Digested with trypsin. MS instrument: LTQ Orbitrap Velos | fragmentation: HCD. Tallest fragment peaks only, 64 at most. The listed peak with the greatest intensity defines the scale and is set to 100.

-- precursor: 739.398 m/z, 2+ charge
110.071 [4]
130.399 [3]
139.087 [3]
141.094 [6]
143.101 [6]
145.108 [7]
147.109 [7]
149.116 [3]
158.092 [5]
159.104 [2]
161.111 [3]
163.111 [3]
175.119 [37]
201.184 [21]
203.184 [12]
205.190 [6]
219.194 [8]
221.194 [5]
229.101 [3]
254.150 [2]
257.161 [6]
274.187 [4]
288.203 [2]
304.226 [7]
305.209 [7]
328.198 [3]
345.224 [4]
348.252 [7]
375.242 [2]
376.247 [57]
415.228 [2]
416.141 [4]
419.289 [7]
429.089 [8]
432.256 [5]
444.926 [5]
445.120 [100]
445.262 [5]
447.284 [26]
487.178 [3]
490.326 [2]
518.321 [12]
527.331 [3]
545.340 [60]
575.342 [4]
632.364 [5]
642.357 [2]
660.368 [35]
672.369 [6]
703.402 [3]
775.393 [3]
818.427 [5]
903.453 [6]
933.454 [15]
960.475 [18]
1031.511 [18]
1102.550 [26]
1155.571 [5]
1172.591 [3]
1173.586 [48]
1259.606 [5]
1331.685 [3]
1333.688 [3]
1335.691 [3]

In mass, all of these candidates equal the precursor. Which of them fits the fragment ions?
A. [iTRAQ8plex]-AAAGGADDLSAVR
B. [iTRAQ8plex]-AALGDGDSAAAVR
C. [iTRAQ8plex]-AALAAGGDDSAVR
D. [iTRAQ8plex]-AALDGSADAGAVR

A.

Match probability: 0.99
Annotation: {"y_5": 545.340, "b_1": 376.247, "y_1": 175.119, "y_6": 660.368, "b_2": 447.284, "y_12": 1102.550, "y_10": 960.475, "y_11": 1031.511, "b_8": 933.454, "b_3": 518.321, "cleaved tag": 305.209, "a_1": 348.252, "a_2": 419.289, "y_2-NH3": 257.161, "y_9": 903.453, "y_4": 432.256, "b_7": 818.427, "y_1-NH3": 158.092, "b_5": 632.364, "b_4": 575.342, "y_3": 345.224, "y_2": 274.187, "y_7": 775.393, "y_3-NH3": 328.198, "y_5-H2O": 527.331, "b_6": 703.402, "a_3": 490.326, "y_6-H2O": 642.357, "y_4-NH3": 415.228}